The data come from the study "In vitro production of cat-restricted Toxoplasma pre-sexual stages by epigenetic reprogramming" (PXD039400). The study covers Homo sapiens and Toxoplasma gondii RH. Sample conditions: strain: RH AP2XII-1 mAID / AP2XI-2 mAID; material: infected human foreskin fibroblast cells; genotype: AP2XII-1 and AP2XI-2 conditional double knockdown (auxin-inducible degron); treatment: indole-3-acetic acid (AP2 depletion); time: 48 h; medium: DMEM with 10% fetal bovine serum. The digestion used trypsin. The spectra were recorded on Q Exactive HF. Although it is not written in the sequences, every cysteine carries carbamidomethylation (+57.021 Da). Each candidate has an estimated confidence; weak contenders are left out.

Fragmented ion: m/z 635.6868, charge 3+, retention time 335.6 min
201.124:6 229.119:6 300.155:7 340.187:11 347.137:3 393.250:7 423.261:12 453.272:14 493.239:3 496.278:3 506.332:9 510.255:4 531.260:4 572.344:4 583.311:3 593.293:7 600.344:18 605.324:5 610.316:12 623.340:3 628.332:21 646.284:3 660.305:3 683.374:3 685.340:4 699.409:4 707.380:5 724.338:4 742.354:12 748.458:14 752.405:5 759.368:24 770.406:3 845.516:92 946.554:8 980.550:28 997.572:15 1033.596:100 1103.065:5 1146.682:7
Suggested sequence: VEALTNMISTPIELFVK
Confidence: very high, 99%
Not ruled out: none found
Mods: none
Molecular formula: C87H145N19O26S
Calculated monoisotopic mass: 1904.0329 Da
Mass error: +3.0 ppm
Share of listed intensity explained: 76%
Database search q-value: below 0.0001
Source protein: Dense-granule antigen DG32 (BN1205_052910, B9PYT2)
Location: 119-135
Organism: Toxoplasma gondii
Precursor neutral mass: 1904.039 Da
Residues whose order the peaks leave open: V1-E2, L4-N6, I12-E13, F15-K17
Marked peaks:
a2 201.124
b2 229.119
b3 300.155
int PIE 340.187
int TNM 347.137
y3 393.250
y7++ 423.261
int PIEL 453.272
b5-H2O 496.278
y4 506.332
int PIELF 600.344
b6-H2O 610.316
b6 628.332
int PIELFV 699.409
y6 748.458
b7 759.368
y7 845.516
y8 946.554
y9 1033.596
y10 1146.682